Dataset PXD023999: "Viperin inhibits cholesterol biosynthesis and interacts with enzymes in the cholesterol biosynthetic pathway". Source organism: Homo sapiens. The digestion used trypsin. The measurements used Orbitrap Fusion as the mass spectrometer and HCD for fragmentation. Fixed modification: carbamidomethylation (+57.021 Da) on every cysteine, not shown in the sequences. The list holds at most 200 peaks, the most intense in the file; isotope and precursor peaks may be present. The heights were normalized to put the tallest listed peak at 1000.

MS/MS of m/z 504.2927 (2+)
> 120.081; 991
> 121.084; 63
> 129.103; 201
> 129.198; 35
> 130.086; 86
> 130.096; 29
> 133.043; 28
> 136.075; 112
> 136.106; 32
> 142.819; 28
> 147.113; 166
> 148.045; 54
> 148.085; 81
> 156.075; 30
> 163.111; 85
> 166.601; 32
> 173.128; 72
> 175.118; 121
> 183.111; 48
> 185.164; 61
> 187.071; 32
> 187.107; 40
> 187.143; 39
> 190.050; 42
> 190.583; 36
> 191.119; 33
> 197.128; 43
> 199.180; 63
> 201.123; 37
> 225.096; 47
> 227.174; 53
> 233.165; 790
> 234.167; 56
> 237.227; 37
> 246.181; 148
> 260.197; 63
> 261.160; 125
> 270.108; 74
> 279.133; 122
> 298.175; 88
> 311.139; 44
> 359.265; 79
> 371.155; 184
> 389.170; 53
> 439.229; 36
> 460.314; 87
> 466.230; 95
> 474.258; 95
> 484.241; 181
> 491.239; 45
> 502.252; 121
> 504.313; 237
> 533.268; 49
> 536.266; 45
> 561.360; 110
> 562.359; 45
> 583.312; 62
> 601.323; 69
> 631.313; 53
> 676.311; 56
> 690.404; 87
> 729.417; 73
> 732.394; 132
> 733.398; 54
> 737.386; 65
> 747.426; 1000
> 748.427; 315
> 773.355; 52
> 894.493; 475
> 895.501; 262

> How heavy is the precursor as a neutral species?
Multiplying (m/z − 1.00728) by 2 gives a neutral mass of 1006.571 Da.

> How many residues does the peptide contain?
Number of residues: 9.

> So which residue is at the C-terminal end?
K, lysine.

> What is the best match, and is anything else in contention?
- LFGETTLVK | confident

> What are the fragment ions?
120.08 = F immonium, 121.08 = F immonium 13C, 129.10 = y1-H2O, 130.09 = y1-NH3, 147.11 = y1, 187.07 = GE internal, 233.17 = a2, 234.17 = a2 13C, 246.18 = y2, 261.16 = b2, 359.27 = y3, 389.17 = GETT internal, 460.31 = y4, 561.36 = y5, 562.36 = y5 13C, 631.31 = b6-H2O, 690.40 = y6, 729.42 = y7-H2O, 747.43 = y7, 748.43 = y7 13C, 894.49 = y8, 895.50 = y8 13C

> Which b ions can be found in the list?
b2.

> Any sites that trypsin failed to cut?
No missed sites.

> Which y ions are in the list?
y1, y2, y3, y4, y5, y6, y7 and y8.